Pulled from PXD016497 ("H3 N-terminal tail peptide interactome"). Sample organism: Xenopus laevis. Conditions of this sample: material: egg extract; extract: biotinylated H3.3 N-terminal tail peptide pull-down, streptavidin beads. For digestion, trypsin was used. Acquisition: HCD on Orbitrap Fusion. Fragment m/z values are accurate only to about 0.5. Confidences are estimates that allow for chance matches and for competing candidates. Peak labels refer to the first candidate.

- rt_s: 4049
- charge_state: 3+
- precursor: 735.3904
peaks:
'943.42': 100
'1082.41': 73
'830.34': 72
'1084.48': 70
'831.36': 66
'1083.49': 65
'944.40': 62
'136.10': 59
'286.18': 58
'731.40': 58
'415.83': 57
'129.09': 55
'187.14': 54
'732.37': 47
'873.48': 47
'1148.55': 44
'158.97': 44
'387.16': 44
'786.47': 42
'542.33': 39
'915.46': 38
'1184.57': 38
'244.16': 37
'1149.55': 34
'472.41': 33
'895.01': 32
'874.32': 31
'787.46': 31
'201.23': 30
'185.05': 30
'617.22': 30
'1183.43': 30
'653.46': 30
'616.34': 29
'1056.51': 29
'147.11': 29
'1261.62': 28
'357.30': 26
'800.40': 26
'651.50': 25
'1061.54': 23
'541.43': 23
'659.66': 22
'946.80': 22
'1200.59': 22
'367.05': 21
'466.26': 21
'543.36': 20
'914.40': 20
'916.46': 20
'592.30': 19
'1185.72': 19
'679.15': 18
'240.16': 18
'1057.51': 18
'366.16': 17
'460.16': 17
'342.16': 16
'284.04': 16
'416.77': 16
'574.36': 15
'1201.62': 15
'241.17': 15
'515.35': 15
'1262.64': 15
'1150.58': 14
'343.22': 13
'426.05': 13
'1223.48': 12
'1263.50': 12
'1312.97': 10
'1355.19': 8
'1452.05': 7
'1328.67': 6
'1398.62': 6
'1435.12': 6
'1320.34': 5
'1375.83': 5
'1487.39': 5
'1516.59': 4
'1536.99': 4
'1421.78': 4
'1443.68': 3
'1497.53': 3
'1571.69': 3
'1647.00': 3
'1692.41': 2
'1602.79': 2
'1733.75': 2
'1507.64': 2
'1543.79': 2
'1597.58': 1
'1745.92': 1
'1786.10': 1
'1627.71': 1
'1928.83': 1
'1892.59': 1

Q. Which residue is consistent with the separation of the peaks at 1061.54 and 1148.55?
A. The gap equals 87.01 and corresponds to serine (S), which has a residue mass of 87.03.

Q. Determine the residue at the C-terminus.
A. Lysine, i.e. K.

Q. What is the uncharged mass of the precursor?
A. Using (m/z − 1.00728) × 3, the mass is 2203.149 Da.

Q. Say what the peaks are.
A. y1+ = 147.11 | y4+ = 460.16 | y6+ = 616.34 | y8+ = 786.47 | y9+ = 873.48 | y11+ = 1061.54 | y12+ = 1148.55 | y13+ = 1261.62 | y18++ = 895.01 | b5+ = 617.22 | b6+ = 731.40 | b6++ = 366.16 | b7+ = 830.34 | b7++ = 415.83 | b8+ = 943.42 | b8++ = 472.41 | b9+ = 1056.51 | b11+ = 1200.59 | b15-NH3+ = 1571.69 | a8+ = 915.46 | a1+ or y1-H2O+ = 129.09 | b11-NH3++ or b11-H2O++ = 592.30 | y9+ isotope = 874.32 | b8+ isotope = 944.40 | b9+ isotope = 1057.51 | y12+ isotope = 1149.55 | b11+ isotope = 1201.62 | y13+ isotope = 1262.64

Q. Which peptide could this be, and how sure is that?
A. RMQNSNVLISGMSGLGVEIAK - 0.99

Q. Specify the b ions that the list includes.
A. b5, b6, b7, b8, b9 and b11.